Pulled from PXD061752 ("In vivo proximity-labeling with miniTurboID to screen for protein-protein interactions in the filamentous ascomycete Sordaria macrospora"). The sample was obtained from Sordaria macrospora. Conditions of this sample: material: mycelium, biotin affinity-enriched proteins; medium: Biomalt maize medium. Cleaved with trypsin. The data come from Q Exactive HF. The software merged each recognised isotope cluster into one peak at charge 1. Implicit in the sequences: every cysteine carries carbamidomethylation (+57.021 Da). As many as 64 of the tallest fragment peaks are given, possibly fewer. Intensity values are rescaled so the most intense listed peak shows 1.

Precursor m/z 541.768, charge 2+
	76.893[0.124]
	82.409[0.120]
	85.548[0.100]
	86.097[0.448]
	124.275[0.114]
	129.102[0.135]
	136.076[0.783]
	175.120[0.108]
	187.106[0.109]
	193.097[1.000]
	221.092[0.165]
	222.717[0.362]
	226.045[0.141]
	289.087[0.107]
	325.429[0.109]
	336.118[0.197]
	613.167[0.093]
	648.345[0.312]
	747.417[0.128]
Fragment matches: 175.120 (y1 +R); 648.345 (y5); 747.417 (y6 +V); 221.092 (b2 +GY); 336.118 (b3 +D); 193.097 (a2); 86.097 (Imm-L/I); 136.076 (Imm-Y)
Putative peptide: GYDVTMIQR [0.99]
PTMs: none | Theoretical neutral mass: 1081.5226 Da | Explained intensity: 67% | Cleavages seen: 4 of 8 | Source protein: FAD/NAD(P)-binding domain-containing protein (SMACR_05687, A0A8S8ZW16) | Measured neutral mass: 1081.521 Da | Order not shown by the fragments: G1-Y2, T5-Q8